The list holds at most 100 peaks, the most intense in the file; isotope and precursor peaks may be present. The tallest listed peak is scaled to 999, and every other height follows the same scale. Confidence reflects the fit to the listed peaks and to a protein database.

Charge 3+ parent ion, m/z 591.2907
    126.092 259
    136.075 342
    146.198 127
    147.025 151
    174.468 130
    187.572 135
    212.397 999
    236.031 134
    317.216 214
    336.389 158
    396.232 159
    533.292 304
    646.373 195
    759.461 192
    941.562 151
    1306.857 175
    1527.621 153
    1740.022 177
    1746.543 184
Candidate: C[Carbamidomethyl]EFQDAYVLLSEK[Acetyl]K
How sure: likely
Not ruled out: C[Carbamidomethyl]EFQDAYVLLSEKK[Acetyl] (unlikely)
Protein: 60 kDa heat shock protein, mitochondrial (Hspd1, P63038)
Measured neutral mass: 1770.850 Da
Marked peaks (top candidate): immonium K(ac)-NH3 = 126.092 | immonium Y = 136.075 | y(2) = 317.216 | y(4) = 533.292 | y(5) = 646.373 | y(6) = 759.461

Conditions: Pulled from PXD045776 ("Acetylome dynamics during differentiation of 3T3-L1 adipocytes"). Organism of origin: Mus musculus. Experimental condition: strain: 3T3-L1; material: differentiating adipocyte cells; extract: acetyl-lysine peptide immunoaffinity enrichment. Proteolytic enzyme: trypsin. The peptides were measured on Q Exactive HF.